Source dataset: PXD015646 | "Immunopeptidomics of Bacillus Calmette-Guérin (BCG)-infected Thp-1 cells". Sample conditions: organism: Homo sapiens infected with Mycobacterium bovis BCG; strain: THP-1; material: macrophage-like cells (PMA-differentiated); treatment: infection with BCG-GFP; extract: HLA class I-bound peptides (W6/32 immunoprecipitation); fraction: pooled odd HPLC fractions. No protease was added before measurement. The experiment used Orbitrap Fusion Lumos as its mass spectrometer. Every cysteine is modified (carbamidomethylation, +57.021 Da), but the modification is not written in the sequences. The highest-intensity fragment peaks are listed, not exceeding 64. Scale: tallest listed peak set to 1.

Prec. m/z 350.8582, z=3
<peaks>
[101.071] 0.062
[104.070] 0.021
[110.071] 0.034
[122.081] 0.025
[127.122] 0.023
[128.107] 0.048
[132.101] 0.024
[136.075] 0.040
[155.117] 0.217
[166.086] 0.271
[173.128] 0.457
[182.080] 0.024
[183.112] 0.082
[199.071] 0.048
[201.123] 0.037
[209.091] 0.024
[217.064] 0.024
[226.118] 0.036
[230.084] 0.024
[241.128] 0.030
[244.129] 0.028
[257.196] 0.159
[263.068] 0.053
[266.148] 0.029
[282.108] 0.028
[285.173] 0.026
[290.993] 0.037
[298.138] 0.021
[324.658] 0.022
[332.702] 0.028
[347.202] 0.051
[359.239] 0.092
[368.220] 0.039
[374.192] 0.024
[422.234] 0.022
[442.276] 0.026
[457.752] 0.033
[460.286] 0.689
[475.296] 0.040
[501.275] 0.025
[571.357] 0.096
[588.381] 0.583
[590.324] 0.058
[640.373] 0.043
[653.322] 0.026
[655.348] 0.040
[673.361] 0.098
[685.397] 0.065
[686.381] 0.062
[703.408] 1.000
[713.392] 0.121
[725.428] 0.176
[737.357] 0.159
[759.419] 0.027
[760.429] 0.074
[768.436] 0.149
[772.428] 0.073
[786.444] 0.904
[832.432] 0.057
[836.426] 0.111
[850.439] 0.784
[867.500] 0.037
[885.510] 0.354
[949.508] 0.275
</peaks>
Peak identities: 132.101 = y1, 173.128 = a2, 183.112 = b2-H2O, 201.123 = b2, 244.129 = internal DK, 263.068 = internal M(+15.99)D, 359.239 = y3, 442.276 = y4-H2O, 460.286 = y4, 501.275 = internal DKTR, 571.357 = y5-NH3, 588.381 = y5, 685.397 = y6-H2O, 686.381 = y6-NH3, 703.408 = y6, 786.444 = y7-CH4SO, 832.432 = y7-H2O, 850.439 = y7, 885.510 = y8-CH4SO, 949.508 = y8
Best hit: TVM(+15.99)DKTRAL, 99%
Mods: oxidation on M3 | Elemental formula: C43H79N13O15S | Calculated mass: 1049.5539 Da | Precursor error: -1.1 ppm | Intensity explained: 68% | Measured neutral mass: 1049.553 Da | Order not shown by the fragments: R7-A8